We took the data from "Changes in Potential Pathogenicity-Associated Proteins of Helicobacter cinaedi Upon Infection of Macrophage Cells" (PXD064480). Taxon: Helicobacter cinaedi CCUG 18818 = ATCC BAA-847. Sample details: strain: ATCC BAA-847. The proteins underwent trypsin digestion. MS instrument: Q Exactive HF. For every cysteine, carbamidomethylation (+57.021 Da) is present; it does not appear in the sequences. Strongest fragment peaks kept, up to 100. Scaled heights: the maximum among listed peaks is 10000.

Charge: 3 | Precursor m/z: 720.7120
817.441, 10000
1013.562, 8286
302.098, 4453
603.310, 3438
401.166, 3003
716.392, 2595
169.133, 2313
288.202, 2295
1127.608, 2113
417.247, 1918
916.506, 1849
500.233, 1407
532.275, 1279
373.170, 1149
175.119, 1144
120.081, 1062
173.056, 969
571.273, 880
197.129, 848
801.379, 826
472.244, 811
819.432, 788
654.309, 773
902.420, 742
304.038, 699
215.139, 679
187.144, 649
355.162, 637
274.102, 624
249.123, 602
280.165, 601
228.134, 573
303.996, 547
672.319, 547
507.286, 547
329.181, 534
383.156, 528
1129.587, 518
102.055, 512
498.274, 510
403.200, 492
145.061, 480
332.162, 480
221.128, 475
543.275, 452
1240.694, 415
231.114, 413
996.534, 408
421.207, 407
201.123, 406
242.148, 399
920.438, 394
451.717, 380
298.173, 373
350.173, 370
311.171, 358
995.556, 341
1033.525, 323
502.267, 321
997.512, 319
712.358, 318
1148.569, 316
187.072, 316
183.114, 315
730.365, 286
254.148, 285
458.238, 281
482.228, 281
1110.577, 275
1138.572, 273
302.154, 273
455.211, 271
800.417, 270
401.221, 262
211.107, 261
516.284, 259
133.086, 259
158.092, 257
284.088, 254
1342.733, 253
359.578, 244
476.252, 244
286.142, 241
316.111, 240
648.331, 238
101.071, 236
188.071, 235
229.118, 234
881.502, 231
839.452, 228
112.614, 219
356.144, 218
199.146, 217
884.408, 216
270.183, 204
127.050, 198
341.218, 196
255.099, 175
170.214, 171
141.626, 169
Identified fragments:
175.12  y1
288.20  y2
417.25  y3
532.28  y4
603.31  y5
302.15  y5²⁺
716.39  y6
817.44  y7
916.51  y8
1013.56  y9
507.29  y9²⁺
1127.61  y10
1240.69  y11
173.06  b2
302.10  b3
401.17  b4
500.23  b5
571.27  b6
672.32  b7
920.44  b9
1033.53  b10
158.09  y1-NH3
800.42  y7-NH3
995.56  y9-H2O
996.53  y9-NH3
498.27  y9-H2O²⁺
1110.58  y10-NH3
284.09  b3-H2O
383.16  b4-H2O
482.23  b5-H2O
654.31  b7-H2O
801.38  b8-H2O
902.42  b9-H2O
145.06  a2
274.10  a3
373.17  a4
472.24  a5
543.28  a6
169.13  PV-CO internal
183.11  VT-H2O internal
187.07  GE internal
187.14  TL-CO internal
197.13  PV internal
199.15  VV internal
201.12  VT internal
211.11  EV-H2O internal
215.14  TL internal
221.13  TF-CO internal
228.13  LN internal
229.12  EV internal
231.11  TF-H2O internal
249.12  TF internal
270.18  VVA internal
286.14  GEV internal
311.17  NPV internal
316.11  ADE internal
329.18  TLN internal
332.16  TFT-H2O internal
350.17  TFT internal
421.21  ATFT internal
476.25  FTLN internal
102.06  imm E
120.08  imm F
Assignment: N[Deamidated]GEVVATFTLNPVTLADEIR
Estimated probability: 99%
Modifications: deamidation on N1
Calculated monoisotopic mass: 2159.1110 Da
Precursor error: +1.5 ppm
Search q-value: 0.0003
Taxon: Helicobacter cinaedi
Neutral mass: 2159.114 Da
Order not shown by the fragments: N1-G2, F8-T9